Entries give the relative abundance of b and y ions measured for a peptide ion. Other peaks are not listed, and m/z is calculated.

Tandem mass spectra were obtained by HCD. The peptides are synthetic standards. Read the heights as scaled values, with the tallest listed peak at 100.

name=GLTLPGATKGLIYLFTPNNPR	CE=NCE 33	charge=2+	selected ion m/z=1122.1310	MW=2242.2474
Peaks
171.113 (19.0) b2
272.160 (100.0) b3
385.245 (4.0) b4
386.215 (3.0) y3
597.310 (38.0) y5
610.356 (6.0) b7
698.358 (21.0) y6
845.426 (31.0) y7
896.520 (7.0) b10
930.012 (64.0) y17++
958.510 (27.0) y8
986.554 (12.0) y18++
1009.604 (7.0) b11
1121.574 (59.0) y9
1234.658 (41.0) y10
1285.751 (4.0) b13
1347.742 (12.0) y11
1404.763 (69.0) y12
1532.858 (23.0) y13
1633.906 (22.0) y14
1704.943 (6.0) y15
1761.965 (15.0) y16
1859.017 (83.0) y17
END

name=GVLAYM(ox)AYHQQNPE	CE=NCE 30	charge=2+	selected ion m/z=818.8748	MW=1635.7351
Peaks
148.060 (1.0) y1
157.097 (5.0) b2
245.113 (100.0) y2
270.181 (22.0) b3
341.218 (8.0) b4
359.156 (7.0) y3
504.282 (2.0) b5
651.317 (1.0) b6
722.354 (2.0) b7
752.332 (5.0) y6
915.396 (2.0) y7
986.433 (3.0) y8
1022.476 (2.0) b9
1133.468 (3.0) y9
1150.535 (2.0) b10
1278.594 (4.0) b11
1296.531 (4.0) y10
1367.568 (2.0) y11
1392.636 (11.0) b12
END

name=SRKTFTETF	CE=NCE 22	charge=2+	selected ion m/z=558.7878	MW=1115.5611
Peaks
267.134 (33.3) y2
425.725 (16.7) b7++
476.248 (100.0) b8++
850.442 (33.3) b7
END

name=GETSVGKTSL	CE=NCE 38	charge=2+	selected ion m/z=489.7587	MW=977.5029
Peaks
132.102 (21.0) y1
187.071 (100.0) b2
219.134 (20.0) y2
288.119 (13.0) b3
302.687 (2.0) y6++
320.182 (14.0) y3
330.172 (1.0) b7++
375.151 (2.0) b4
448.277 (17.0) y4
505.298 (68.0) y5
604.366 (23.0) y6
691.398 (12.0) y7
760.384 (2.0) b8
792.446 (4.0) y8
END

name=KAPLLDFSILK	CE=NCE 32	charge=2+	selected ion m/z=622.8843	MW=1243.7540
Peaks
147.113 (28.1) y1
200.139 (23.6) b2
260.197 (31.5) y2
373.281 (4.5) y3
410.276 (2.2) b4
436.747 (1.1) b8++
460.313 (7.9) y4
523.318 (100.0) y9++
558.837 (5.6) y10++
607.381 (19.1) y5
638.387 (4.5) b6
722.408 (24.7) y6
785.456 (3.4) b7
835.492 (52.8) y7
872.488 (10.1) b8
948.576 (22.5) y8
985.572 (14.6) b9
1045.629 (66.3) y9
1098.656 (5.6) b10
1116.666 (21.3) y10
END

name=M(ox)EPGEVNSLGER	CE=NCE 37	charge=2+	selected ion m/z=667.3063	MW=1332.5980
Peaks
175.119 (11.0) y1
277.085 (10.0) b2
361.183 (9.0) y3
374.138 (2.0) b3
474.267 (7.0) y4
529.267 (20.0) y10++
561.299 (12.0) y5
675.342 (30.0) y6
774.410 (32.0) y7
903.453 (13.0) y8
960.474 (41.0) y9
1057.527 (100.0) y10
1186.570 (3.0) y11
END

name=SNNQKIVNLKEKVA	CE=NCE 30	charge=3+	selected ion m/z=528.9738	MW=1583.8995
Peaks
189.123 (41.0) y2
202.082 (100.0) b2
287.682 (11.0) y5++
316.125 (17.0) b3
343.185 (14.0) b6++
344.224 (19.0) y6++
401.245 (48.0) y7++
444.184 (20.0) b4
446.261 (47.0) y4
449.741 (10.0) b8++
450.779 (28.0) y8++
506.283 (10.0) b9++
507.321 (48.0) y9++
571.369 (69.0) y10++
572.279 (22.0) b5
574.356 (67.0) y5
634.852 (29.0) b11++
635.398 (28.0) y11++
685.363 (66.0) b6
687.440 (22.0) y6
692.420 (99.0) y12++
698.899 (62.0) b12++
748.433 (31.0) b13++
749.441 (20.0) y13++
784.431 (27.0) b7
801.483 (43.0) y7
898.474 (24.0) b8
900.551 (22.0) y8
1011.558 (12.0) b9
1013.635 (9.0) y9
END

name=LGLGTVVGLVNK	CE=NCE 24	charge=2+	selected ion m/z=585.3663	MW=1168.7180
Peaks
147.113 (8.0) y1
171.113 (21.0) b2
261.156 (29.0) y2
284.197 (27.0) b3
341.218 (16.0) b4
360.224 (23.0) y3
415.261 (3.0) y8++
442.266 (14.0) b5
473.308 (9.0) y4
500.314 (38.0) y10++
528.824 (11.0) y11++
530.330 (79.0) y5
541.334 (23.0) b6
629.398 (100.0) y6
640.403 (19.0) b7
697.424 (4.0) b8
728.466 (52.0) y7
810.508 (7.0) b9
829.514 (33.0) y8
886.536 (98.0) y9
909.577 (7.0) b10
999.620 (13.0) y10
1023.620 (3.0) b11
1056.641 (24.0) y11
END

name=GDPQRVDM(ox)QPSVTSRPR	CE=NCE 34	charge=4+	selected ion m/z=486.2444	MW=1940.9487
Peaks
173.056 (20.0) b2
175.119 (8.0) y1
268.156 (2.0) y7+++
272.172 (5.0) y2
300.507 (8.0) y8+++
308.680 (3.0) y5++
358.214 (3.0) y6++
401.730 (12.0) y7++
450.257 (100.0) y8++
514.286 (8.0) y9++
515.305 (3.0) y4
515.604 (10.0) y13+++
554.268 (3.0) b5
558.290 (31.0) y14+++
587.803 (10.0) y10++
590.641 (71.0) y15+++
616.353 (7.0) y5
645.317 (5.0) y11++
653.337 (2.0) b6
768.363 (2.0) b7
802.453 (3.0) y7
899.506 (5.0) y8
END